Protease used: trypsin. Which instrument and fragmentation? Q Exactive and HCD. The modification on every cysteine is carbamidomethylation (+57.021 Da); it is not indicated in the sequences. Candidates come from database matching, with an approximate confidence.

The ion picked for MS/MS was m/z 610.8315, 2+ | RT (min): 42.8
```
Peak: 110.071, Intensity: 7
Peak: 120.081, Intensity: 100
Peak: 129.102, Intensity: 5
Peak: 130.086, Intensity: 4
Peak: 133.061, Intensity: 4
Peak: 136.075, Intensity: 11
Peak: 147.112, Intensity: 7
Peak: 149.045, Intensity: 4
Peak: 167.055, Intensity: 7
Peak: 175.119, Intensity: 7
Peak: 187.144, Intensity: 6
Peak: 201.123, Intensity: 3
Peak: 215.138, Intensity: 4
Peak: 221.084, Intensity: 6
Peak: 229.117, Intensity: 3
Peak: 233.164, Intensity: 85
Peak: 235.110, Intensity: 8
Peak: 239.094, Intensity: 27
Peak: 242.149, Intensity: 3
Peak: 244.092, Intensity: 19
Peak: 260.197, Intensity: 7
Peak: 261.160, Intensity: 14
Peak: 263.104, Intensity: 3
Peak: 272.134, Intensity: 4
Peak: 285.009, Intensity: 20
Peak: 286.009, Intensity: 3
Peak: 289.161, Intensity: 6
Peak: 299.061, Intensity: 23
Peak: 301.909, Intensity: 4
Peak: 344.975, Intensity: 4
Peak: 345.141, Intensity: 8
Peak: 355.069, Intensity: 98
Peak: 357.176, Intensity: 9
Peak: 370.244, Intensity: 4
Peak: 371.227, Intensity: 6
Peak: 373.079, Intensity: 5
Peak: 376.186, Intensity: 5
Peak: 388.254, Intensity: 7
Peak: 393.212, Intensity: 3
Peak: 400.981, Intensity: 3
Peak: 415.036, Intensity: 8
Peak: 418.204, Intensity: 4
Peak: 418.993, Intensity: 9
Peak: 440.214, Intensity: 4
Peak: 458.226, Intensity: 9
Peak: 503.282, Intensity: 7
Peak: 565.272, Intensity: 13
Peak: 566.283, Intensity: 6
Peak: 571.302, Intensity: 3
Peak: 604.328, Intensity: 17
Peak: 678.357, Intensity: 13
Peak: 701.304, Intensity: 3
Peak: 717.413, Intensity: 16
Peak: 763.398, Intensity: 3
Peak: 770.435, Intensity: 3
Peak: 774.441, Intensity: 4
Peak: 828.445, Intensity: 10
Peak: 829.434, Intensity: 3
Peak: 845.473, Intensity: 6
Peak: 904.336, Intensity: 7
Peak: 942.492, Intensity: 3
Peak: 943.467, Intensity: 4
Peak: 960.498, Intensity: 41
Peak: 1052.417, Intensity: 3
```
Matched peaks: 147.112 y1, 260.197 y2, 388.254 y3, 503.282 y4, 604.328 y5, 717.413 y6, 845.473 y7, 960.498 y8, 261.160 b2, 376.186 b3, 129.102 y1-H2O, 130.086 y1-NH3, 370.244 y3-H2O, 371.227 y3-NH3, 828.445 y7-NH3, 942.492 y8-H2O, 233.164 a2, 187.144 int LT-CO, 201.123 int ID-CO, 215.138 int LT, 229.117 int ID, 242.149 int QL, 244.092 int DQ, 345.141 int TDQ, 357.176 int IDQ, 458.226 int DQLT, 120.081 F immonium
Proposed peptide: FIDQLTDQLK 99%
PTMs: none | Molecular formula: C55H89N13O18 | Monoisotopic mass: 1219.6449 Da | Precursor mass error: +2.9 ppm | Measured neutral mass: 1219.648 Da